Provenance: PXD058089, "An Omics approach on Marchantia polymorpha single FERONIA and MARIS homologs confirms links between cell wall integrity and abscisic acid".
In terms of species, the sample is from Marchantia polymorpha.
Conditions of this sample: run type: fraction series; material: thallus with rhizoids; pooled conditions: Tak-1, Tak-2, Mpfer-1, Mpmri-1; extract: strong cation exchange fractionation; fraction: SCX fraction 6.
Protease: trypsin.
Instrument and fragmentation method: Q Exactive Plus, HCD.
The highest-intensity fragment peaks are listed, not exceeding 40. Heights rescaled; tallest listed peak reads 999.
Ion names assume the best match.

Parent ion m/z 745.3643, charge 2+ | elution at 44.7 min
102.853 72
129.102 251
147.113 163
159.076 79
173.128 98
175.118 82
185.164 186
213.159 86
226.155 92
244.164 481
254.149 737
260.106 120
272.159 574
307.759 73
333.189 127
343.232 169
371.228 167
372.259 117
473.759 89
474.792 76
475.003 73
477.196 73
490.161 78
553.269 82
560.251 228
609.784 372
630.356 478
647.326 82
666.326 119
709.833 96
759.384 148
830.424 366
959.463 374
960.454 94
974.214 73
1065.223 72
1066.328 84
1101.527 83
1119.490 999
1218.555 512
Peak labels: 147.113 [y1] | 244.164 [y2] | 372.259 [y3] | 759.384 [y6] | 830.424 [y7] | 959.463 [y8] | 1119.490 [y9] | 560.251 [y9++] | 1218.555 [y10] | 609.784 [y10++] | 666.326 [y11++] | 159.076 [b2] | 272.159 [b3] | 371.228 [b4] | 129.102 [y1-H2O] | 226.155 [y2-H2O] | 254.149 [b3-H2O] | 343.232 [a4] | 185.164 [int(IV-CO)] | 213.159 [int(IV)] | 260.106 [int(VC(+57.02))] | 490.161 [int(C(+57.02)EAE)]
ID: ASIVC(+57.02)EAEEEKPK
Conf.: 99%
Intensity explained: 77% | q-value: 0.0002 | Neutral mass: 1488.714 Da | Residues whose order the peaks leave open: A1-S2